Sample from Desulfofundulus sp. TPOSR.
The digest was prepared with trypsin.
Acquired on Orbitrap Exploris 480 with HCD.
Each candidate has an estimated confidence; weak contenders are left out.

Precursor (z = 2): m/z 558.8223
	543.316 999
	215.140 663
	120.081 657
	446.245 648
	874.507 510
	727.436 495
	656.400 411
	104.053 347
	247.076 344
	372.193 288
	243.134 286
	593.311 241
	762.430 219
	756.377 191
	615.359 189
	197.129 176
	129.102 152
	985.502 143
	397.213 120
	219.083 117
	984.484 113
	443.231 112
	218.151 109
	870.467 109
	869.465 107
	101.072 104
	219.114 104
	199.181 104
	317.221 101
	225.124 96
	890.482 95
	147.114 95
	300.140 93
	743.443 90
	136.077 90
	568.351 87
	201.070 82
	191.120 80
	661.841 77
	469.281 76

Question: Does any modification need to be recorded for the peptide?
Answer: No, none to report.

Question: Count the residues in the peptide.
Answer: It contains 10 residues.

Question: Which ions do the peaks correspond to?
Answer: 147.114 y1+ +K | 317.221 y3+ +GI | 543.316 y5+ +PE | 656.400 y6+ +L | 727.436 y7+ +A | 874.507 y8+ +F | 243.134 b2+ +EL | 129.102 y1-H2O+ | 225.124 b2-H2O+ | 372.193 b3-H2O+ | 443.231 b4-H2O+ | 215.140 a2+ | 191.120 int. FA-CO | 219.114 int. FA | 397.213 int. LPEG | 120.081 imm. F

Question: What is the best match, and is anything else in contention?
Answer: ELFALPEGIK
ID confidence: confident
Runners-up: n/a
Looks chimeric with: MDIYFPMAK (2+), giving 218.151 y2+ | 247.076 b2+ | 446.245 y4+ | 593.311 y5+ | 756.377 y6+ | 869.465 y7+ | 984.484 y8+